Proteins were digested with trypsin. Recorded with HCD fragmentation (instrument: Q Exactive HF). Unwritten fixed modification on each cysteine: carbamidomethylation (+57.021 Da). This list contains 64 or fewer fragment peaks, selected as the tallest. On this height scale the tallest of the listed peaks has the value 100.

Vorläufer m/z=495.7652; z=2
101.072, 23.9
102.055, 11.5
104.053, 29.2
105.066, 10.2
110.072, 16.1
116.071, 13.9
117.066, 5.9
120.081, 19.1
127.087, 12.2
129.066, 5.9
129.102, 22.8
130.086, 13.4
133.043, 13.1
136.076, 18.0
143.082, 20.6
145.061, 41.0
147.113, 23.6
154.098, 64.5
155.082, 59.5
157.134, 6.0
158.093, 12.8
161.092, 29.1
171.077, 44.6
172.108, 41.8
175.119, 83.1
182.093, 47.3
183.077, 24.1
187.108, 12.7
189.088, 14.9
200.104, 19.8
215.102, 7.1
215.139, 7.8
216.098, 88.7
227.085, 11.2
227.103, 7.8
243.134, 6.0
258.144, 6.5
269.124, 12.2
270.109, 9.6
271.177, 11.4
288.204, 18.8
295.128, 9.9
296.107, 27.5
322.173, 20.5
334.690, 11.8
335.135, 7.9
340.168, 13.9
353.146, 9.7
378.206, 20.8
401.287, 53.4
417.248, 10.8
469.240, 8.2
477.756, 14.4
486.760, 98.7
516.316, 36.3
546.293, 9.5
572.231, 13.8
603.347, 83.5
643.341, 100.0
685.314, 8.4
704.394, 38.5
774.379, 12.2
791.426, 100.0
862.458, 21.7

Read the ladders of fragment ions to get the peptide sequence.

Precursor m/z 495.7652, charge 2+, neutral mass 989.516 Da.

y-ion series, C-terminus onward, starting at 19.018 (water plus a proton):
y1 175.119: +156.101 = R
y2 288.204: +113.085 = L/I
y3 401.287: +113.083 = L/I
y4 516.316: +115.029 = D
y5 603.347: +87.031 = S
y6 704.394: +101.047 = T
y7 791.426: +87.032 = S
y8 862.458: +71.032 = A
MH+ - last y ion: 128.07 = Q

The matching peptide is QASTSDLLR; 989.514 Da is its calculated mass. These steps cannot tell L from I.

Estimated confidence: 99%
Interpreted peaks: 101.07 a1, 158.09 y1-NH3, 161.09 int(ST-CO), 171.08 int(ST-H2O), 172.11 a2, 175.12 y1, 182.09 b2-H2O, 183.08 b2-NH3, 189.09 int(ST), 200.10 b2, 269.12 b3-H2O, 270.11 b3-NH3, 271.18 y2-NH3, 288.20 y2, 401.29 y3, 486.76 parent-H2O(2+), 516.32 y4, 572.23 b6-H2O, 603.35 y5, 685.31 b7-H2O, 704.39 y6, 791.43 y7, 862.46 y8